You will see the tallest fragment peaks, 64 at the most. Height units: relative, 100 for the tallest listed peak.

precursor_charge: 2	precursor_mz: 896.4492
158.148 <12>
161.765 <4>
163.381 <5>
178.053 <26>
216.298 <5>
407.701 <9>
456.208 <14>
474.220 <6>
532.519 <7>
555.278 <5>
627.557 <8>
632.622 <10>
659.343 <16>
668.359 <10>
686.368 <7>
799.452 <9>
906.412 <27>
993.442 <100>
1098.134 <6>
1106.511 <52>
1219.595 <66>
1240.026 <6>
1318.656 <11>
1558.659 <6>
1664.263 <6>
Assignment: ESSGLVLLSSC[Carbamidomethyl]PQTASR - good
PTMs: carbamidomethylation on C11; Chemical formula: C73H126N22O28S; Mass error: +0.3 ppm; Explained intensity: 74%; Cleavages seen: 6 of 16; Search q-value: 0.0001; Protein: Mitochondrial mRNA pseudouridine synthase RPUSD3 (RPUSD3, Q6P087); Order not fixed by the main ion series: E1-L5, S10-C11, P12-R17
Fragment matches:
y6: 659.34
y8: 906.41
y9: 993.44
y10: 1106.51
y11: 1219.60
y12: 1318.66
b5: 474.22
b7: 686.37
b8: 799.45
b5-H2O: 456.21
b6-H2O: 555.28
b7-H2O: 668.36

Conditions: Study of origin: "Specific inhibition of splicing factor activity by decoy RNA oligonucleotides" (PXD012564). Source species: Homo sapiens. Sample details: strain: HEK293; material: nuclear extract; extract: biotinylated RNA oligonucleotide pull-down. Cleavage enzyme: trypsin. Run on Q Exactive. Where isotope peaks gave a fragment's charge, it was converted to its singly charged m/z.